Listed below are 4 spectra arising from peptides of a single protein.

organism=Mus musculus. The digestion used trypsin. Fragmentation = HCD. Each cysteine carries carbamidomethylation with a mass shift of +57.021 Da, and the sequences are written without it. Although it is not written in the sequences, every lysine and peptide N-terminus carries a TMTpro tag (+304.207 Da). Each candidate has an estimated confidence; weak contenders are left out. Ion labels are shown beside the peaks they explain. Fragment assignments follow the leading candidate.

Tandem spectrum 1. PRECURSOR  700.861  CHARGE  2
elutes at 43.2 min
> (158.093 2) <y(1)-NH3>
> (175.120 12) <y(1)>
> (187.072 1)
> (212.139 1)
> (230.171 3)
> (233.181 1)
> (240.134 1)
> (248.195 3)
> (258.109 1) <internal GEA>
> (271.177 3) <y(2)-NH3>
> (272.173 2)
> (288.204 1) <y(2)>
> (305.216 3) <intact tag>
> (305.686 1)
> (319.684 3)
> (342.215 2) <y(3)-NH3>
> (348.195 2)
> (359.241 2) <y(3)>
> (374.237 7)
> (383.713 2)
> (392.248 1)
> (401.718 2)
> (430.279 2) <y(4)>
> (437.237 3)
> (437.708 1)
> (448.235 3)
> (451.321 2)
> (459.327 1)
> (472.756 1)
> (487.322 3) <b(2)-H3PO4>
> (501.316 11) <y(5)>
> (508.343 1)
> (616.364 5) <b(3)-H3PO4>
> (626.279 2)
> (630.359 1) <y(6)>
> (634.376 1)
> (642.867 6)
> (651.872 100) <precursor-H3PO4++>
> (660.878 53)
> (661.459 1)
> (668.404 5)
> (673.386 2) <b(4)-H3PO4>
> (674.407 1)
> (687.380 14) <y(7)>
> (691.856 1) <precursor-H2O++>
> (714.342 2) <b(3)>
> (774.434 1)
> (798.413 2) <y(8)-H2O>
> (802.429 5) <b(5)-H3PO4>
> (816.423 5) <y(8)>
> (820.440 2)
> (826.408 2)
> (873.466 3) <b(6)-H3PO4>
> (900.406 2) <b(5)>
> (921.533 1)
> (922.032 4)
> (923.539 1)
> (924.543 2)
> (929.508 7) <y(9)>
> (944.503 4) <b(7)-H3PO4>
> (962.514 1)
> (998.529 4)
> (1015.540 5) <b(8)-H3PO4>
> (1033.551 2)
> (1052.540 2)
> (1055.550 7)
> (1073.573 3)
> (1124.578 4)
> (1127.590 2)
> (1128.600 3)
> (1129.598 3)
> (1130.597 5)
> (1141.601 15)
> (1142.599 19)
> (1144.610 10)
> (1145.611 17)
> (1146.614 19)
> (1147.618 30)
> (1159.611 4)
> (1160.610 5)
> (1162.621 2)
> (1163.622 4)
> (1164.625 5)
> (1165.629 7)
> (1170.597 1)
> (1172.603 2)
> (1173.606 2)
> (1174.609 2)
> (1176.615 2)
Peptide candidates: {"S[+79.9663]LEGEAAALR": "high"}

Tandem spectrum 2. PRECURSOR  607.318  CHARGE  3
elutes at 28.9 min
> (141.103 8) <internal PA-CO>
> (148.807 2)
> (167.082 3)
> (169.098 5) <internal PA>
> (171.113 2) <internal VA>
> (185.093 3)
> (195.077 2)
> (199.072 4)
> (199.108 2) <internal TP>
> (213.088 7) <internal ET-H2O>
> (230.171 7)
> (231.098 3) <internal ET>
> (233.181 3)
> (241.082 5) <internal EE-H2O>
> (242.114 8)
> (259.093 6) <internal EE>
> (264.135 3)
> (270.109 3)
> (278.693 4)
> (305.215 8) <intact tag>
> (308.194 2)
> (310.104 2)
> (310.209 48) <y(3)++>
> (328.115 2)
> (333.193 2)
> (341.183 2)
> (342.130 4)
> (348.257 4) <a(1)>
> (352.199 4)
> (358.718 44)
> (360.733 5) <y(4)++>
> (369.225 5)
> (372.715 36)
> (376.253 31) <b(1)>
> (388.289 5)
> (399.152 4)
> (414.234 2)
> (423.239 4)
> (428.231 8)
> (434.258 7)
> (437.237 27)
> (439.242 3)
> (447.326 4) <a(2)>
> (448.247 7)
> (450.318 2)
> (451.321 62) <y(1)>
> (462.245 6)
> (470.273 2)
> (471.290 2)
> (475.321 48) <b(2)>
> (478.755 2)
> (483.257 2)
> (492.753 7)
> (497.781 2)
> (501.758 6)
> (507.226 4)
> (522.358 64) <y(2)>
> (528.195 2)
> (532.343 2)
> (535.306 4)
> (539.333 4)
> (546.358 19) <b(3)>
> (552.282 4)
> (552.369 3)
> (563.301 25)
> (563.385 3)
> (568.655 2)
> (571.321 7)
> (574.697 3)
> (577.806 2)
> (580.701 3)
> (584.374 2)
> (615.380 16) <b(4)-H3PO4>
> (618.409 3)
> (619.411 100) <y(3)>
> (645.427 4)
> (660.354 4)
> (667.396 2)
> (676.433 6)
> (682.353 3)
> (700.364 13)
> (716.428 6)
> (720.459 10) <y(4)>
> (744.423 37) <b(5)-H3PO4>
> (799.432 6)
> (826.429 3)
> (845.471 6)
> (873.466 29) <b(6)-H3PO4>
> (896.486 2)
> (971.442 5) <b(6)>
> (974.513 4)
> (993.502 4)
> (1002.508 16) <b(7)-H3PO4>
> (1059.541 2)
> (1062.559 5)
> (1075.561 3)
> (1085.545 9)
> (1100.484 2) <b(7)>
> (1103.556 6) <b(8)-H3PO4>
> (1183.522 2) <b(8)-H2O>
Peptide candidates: {"AVAS[+79.9663]EEETPAK": "high"}

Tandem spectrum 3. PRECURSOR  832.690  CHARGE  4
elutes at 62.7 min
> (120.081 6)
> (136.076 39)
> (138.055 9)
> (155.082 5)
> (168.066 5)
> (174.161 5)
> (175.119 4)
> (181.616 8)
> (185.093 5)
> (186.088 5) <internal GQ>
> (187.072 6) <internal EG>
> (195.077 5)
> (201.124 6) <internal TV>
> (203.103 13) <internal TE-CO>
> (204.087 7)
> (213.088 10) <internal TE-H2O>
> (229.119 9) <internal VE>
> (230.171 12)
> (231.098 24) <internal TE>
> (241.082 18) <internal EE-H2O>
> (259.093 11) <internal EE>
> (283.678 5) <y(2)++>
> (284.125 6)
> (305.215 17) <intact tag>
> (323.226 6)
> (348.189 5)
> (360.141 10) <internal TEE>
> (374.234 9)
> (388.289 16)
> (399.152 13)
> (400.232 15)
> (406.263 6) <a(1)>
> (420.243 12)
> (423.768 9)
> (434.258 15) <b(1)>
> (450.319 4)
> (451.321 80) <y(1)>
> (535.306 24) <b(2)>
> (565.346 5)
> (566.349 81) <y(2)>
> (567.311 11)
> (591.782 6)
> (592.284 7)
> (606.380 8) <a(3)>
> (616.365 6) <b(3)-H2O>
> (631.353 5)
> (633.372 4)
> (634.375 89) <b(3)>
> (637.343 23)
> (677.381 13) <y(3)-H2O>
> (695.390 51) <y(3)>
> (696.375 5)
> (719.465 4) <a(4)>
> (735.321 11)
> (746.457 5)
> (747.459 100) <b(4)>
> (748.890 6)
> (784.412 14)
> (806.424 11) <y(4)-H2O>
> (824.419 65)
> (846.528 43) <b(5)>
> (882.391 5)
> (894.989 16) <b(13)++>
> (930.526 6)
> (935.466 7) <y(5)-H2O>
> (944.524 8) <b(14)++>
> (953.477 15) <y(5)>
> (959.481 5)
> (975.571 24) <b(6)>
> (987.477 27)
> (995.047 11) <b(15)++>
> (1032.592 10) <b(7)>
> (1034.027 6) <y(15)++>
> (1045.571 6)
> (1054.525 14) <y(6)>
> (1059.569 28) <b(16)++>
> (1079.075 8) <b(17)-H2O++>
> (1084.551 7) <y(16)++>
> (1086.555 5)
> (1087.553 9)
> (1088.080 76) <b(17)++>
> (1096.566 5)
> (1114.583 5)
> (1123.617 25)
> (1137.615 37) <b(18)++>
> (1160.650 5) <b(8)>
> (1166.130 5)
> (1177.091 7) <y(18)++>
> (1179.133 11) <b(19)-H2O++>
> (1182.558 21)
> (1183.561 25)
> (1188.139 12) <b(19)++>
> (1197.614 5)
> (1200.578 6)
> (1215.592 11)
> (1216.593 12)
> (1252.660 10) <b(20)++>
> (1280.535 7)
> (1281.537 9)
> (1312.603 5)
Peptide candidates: {"ETVIVEGQTEEIRVTEGVTEEEDK": "high"}

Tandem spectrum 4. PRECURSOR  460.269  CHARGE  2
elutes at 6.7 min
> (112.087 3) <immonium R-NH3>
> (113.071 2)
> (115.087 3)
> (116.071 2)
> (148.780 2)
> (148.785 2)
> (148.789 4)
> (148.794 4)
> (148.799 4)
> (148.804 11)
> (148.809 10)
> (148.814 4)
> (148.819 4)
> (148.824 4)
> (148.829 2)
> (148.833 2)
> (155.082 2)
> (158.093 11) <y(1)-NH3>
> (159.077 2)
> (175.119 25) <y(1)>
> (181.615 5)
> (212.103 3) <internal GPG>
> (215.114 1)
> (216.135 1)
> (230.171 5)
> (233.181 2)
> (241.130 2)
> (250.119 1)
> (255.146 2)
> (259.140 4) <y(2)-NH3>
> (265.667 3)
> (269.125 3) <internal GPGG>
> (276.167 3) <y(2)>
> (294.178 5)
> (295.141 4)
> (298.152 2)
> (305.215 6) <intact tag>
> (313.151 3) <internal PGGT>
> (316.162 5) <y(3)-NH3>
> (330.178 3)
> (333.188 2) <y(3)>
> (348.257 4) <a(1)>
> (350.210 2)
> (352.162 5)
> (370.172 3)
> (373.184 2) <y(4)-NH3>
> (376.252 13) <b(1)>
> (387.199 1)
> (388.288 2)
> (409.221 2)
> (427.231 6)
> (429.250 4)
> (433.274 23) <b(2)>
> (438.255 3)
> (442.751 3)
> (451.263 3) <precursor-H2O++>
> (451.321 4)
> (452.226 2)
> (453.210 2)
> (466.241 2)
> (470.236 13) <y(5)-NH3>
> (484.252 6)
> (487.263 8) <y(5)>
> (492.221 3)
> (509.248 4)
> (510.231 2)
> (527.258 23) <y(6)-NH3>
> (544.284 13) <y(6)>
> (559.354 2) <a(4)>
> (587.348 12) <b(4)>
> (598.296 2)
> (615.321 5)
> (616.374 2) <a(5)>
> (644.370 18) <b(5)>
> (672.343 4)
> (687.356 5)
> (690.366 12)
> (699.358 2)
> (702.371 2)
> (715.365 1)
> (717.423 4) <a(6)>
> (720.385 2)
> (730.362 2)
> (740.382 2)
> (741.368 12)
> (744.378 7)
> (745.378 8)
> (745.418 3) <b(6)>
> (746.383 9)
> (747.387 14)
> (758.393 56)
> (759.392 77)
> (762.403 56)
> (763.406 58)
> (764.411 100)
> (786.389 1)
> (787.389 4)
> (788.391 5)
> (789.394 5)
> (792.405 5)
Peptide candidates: {"AGPGGTR": "high"}

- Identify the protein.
  Neurofilament heavy polypeptide (Nefh, P19246).

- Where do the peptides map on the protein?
  AGPGGTR (32-38), SLEGEAAALR (122-131), ETVIVEGQTEEIRVTEGVTEEEDK (451-474), AVASEEETPAK (962-972).

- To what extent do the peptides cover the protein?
  52 out of 1090 residues (5%).